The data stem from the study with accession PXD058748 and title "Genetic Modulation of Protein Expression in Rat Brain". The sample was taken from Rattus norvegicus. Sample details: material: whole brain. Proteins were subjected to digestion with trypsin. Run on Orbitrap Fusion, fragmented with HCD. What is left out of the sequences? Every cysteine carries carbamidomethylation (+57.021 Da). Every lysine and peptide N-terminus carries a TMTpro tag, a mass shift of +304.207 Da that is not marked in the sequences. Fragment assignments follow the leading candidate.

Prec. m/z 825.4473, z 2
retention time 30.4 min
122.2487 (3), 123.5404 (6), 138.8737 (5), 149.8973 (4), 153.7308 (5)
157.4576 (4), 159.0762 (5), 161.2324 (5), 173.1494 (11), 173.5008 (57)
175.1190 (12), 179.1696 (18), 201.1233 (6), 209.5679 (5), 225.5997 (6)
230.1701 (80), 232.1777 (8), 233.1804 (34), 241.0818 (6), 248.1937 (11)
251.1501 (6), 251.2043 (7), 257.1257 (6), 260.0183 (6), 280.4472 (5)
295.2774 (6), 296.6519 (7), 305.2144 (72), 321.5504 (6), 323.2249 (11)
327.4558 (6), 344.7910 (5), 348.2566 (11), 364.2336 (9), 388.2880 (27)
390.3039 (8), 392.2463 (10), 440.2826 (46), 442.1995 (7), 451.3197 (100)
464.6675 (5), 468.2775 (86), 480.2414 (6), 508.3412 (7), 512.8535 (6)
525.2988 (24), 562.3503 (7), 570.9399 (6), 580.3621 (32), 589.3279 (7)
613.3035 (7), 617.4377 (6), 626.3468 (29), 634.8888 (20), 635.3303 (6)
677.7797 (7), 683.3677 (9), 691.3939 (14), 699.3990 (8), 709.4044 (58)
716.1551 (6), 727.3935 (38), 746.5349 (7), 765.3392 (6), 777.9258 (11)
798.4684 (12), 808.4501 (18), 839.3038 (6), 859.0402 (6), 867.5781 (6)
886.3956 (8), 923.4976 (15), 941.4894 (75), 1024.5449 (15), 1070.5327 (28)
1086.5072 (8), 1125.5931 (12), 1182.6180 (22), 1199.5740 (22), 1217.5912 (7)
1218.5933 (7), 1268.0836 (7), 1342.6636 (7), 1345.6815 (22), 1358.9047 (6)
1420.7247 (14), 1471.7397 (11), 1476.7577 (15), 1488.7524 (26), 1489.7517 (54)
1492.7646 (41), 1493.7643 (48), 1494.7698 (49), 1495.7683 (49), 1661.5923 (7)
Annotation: y1 +K at 451.3197, y2 +E at 580.3621, y3 +E at 709.4044, y5 +VD at 923.4976, y6 +T at 1024.5449, y7 +T at 1125.5931, y8 +G at 1182.6180, b1 +Y at 468.2775, b2 +G at 525.2988, b3 +T at 626.3468, b4 +T at 727.3935, b6 +VD at 941.4894, b7 +E at 1070.5327, b8 +E at 1199.5740, y2-H2O at 562.3503, y3-H2O at 691.3939, b5-H2O at 808.4501, a1 at 440.2826, a4 at 699.3990, cleaved tag at 305.2144
Best hit: YGTTVDEEK
Assignment confidence: 0.99
Modifications: only the fixed ones | Chemical formula: C60[13C]14H118N12[15N]4O25 | Calculated mass: 1648.8805 Da | Matched intensity: 43% | Cleavages seen: 7 of 8 | From protein: Teneurin transmembrane protein 4 (Tenm4, A0ABK0LJN5) | Protein positions: 2774-2782 | Measured neutral mass: 1648.880 Da